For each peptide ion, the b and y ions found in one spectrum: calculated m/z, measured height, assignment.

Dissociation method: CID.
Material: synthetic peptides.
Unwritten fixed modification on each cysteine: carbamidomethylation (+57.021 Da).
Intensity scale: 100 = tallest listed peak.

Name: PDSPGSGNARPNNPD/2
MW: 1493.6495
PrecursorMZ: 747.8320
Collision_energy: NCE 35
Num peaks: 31
213.087 2 b2
231.098 16 y2
300.119 12 b3
345.140 5 y3
397.172 1 b4
449.212 1 y8²⁺
454.193 1 b5
470.218 2 b10²⁺
477.723 2 y9²⁺
521.239 2 y10²⁺
541.225 4 b6
549.750 1 y11²⁺
556.236 36 y5
575.765 5 b12²⁺
598.247 100 b7
632.787 40 b13²⁺
641.792 91 y13²⁺
681.313 17 b14²⁺
712.290 24 b8
783.327 16 b9
897.417 10 y8
939.428 46 b10
954.439 19 y9
1036.481 2 b11
1041.471 13 y10
1098.492 11 y11
1150.524 8 b12
1195.545 45 y12
1264.567 25 b13
1282.577 10 y13
1397.604 2 y14

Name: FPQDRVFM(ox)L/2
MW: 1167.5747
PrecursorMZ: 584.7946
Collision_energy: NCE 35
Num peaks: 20
245.128 7 b2
279.137 13 y2
341.191 2 y5²⁺
372.195 2 b6²⁺
373.187 3 b3
426.206 12 y3
445.730 24 b7²⁺
462.734 10 y7²⁺
488.214 12 b4
511.260 100 y8²⁺
519.247 57 b8²⁺
525.274 3 y4
644.315 5 b5
681.375 6 y5
743.383 19 b6
796.402 11 y6
890.452 28 b7
924.461 24 y7
1021.514 3 y8
1037.487 2 b8

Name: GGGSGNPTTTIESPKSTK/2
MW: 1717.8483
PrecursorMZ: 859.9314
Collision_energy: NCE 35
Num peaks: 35
259.104 1 b4
335.193 8 y3
430.168 6 b6
463.287 2 y4
495.777 2 y9²⁺
527.221 3 b7
560.340 29 y5
596.825 1 y11²⁺
628.269 5 b8
645.351 18 y12²⁺
647.372 43 y6
692.839 5 b15²⁺
702.372 12 y13²⁺
729.316 7 b9
730.883 10 y14²⁺
736.355 1 b16²⁺
774.399 9 y15²⁺
776.415 35 y7
786.879 2 b17²⁺
802.910 13 y16²⁺
830.364 6 b10
831.421 5 y17²⁺
889.499 24 y8
943.448 4 b11
990.547 30 y9
1072.491 11 b12
1091.594 25 y10
1159.523 7 b13
1192.642 9 y11
1289.695 100 y12
1384.670 4 b15
1403.738 2 y13
1460.759 1 y14
1471.702 2 b16
1572.750 1 b17

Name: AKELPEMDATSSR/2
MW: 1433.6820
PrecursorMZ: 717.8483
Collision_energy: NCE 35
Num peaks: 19
329.182 5 b3
400.205 2 b7²⁺
442.266 19 b4
450.231 1 y4
497.219 4 y9²⁺
521.268 9 y5
553.761 2 y10²⁺
636.295 3 y6
668.361 2 b6
682.330 5 y12²⁺
767.335 4 y7
799.402 2 b7
896.378 3 y8
914.429 6 b8
985.466 1 b9
993.431 100 y9
1086.514 2 b10
1106.515 16 y10
1235.557 16 y11

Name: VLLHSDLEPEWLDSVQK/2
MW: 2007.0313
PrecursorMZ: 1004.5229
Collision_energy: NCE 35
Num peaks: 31
374.240 1 y3
461.272 14 y4
463.303 7 b4
550.335 5 b5
551.282 2 y9²⁺
576.299 7 y5
660.335 1 b11²⁺
665.362 12 b6
689.383 9 y6
716.877 1 b12²⁺
778.446 16 b7
841.905 51 y14²⁺
867.441 1 b15²⁺
875.462 11 y7
898.447 26 y15²⁺
907.488 68 b8
931.470 2 b16²⁺
954.989 5 y16²⁺
1101.557 100 y9
1133.584 8 b10
1230.600 24 y10
1319.663 8 b11
1343.684 18 y11
1432.747 7 b12
1458.711 16 y12
1545.743 31 y13
1547.774 15 b13
1634.806 1 b14
1682.802 4 y14
1733.875 4 b15
1861.933 1 b16

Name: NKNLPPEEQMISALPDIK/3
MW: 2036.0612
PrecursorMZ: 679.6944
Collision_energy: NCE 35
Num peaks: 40
243.145 4 b2
260.197 10 y2
284.166 2 b5²⁺
328.703 1 y6²⁺
357.188 4 b3
372.219 2 y7²⁺
375.224 3 y3
397.214 1 b7²⁺
428.761 9 y8²⁺
461.735 3 b8²⁺
470.272 35 b4
472.277 68 y4
494.281 5 y9²⁺
525.764 12 b9²⁺
558.310 10 y10²⁺
567.325 15 b5
585.361 36 y5
591.285 29 b10²⁺
622.831 11 y11²⁺
647.827 64 b11²⁺
656.398 44 y6
664.378 19 b6
691.343 15 b12²⁺
726.861 24 b13²⁺
735.879 4 y13²⁺
743.430 78 y7
783.403 78 b14²⁺
784.405 100 y14²⁺
793.420 5 b7
831.930 8 b15²⁺
840.948 7 y15²⁺
856.514 29 y8
889.443 23 b16²⁺
922.463 7 b8
945.985 24 b17²⁺
962.016 2 y17²⁺
987.554 7 y9
1050.521 4 b9
1115.613 3 y10
1181.562 5 b10